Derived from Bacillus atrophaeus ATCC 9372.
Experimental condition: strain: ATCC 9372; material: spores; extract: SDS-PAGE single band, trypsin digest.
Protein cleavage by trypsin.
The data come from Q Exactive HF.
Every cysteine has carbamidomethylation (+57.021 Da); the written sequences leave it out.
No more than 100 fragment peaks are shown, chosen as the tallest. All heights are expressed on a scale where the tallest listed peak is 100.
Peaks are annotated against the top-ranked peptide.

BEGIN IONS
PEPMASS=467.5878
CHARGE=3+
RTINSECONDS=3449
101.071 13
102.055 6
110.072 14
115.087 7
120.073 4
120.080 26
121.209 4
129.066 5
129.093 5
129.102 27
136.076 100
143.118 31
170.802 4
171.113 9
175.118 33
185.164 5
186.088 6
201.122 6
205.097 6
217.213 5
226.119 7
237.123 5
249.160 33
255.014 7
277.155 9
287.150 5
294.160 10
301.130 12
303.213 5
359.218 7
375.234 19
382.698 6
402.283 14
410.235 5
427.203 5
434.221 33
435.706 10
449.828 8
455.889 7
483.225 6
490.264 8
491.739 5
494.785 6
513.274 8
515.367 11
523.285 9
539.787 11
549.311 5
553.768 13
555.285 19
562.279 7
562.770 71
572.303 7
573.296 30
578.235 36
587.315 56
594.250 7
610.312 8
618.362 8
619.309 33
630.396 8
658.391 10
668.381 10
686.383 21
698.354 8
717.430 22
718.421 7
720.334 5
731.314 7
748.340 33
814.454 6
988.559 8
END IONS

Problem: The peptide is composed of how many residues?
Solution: 12 residues long.

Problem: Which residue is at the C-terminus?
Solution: Arginine, R.

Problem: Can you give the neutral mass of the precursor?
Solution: The value is 1399.742 Da, the product of (m/z − 1.00728) and 3.

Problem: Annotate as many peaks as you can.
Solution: 175.12 = y1, 375.23 = y3, 490.26 = y4, 587.32 = y5, 294.16 = y5^2, 572.30 = y10^2, 573.30 = b5, 287.15 = b5^2, 686.38 = b6, 237.12 = y4-17^2, 698.35 = y6-17, 555.29 = b5-18, 658.39 = a6, 101.07 = immonium Q

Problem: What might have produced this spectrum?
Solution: TRDLSLQPDSLR
Probability correct: 99%

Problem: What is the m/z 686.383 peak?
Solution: m/z 686.383 = b6; the first 6 residues (TRDLSL), charge 1+.

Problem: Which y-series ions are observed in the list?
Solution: y1, y3, y4, y5 and y10.